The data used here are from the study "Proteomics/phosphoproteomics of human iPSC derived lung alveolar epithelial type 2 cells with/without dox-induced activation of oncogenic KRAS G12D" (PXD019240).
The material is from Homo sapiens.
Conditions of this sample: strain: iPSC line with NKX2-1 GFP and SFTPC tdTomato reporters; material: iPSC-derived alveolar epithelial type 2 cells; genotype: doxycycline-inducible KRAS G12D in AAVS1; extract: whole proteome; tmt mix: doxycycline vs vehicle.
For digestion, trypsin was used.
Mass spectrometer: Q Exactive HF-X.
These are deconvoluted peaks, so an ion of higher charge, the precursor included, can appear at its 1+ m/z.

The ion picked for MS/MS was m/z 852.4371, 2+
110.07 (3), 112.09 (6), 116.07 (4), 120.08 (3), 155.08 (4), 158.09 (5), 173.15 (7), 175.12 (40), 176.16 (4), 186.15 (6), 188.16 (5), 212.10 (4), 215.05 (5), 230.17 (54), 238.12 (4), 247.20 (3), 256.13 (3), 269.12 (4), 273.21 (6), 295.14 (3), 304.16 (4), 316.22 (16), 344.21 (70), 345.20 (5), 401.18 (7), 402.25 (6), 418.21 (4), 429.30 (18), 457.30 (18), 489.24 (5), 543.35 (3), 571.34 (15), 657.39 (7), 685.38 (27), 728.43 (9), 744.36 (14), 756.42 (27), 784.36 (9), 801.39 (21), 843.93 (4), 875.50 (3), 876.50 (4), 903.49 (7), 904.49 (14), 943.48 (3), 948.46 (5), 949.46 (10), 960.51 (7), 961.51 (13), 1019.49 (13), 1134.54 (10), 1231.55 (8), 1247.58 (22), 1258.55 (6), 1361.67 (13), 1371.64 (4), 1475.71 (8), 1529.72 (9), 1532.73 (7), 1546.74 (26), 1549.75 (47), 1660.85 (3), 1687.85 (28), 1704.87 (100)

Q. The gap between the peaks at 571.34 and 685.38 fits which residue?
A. The observed gap, 114.04, agrees with the residue mass of asparagine (N), 114.04.

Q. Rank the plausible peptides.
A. [TMT6plex]-NINNAFGPGTANER (confidence 99%)

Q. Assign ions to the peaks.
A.
b1: 344.21
cleaved tag: 230.17
y1: 175.12
b5: 756.42
b4: 685.38
y12: 1247.58
y8: 801.39
b2: 457.30
a2: 429.30
a1: 316.22
b3: 571.34
y7: 744.36
y10: 1019.49
y8-NH3: 784.36
a5: 728.43
b6: 903.49
y3-NH3: 401.18
b7: 960.51
a4: 657.39
imm. R-NH3: 112.09
y1-NH3: 158.09
y9: 948.46
y4: 489.24
y2: 304.16
precursor-NH3(2+): 843.93
y3: 418.21
GP internal: 155.08
PGT-H2O internal: 238.12
a6 iso1: 876.50
GPG internal: 212.10
imm. F: 120.08
a6: 875.50
a3: 543.35
b7-NH3: 943.48
PGT internal: 256.13

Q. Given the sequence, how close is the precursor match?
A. Calculated m/z: 852.4368; error: +0.4 ppm.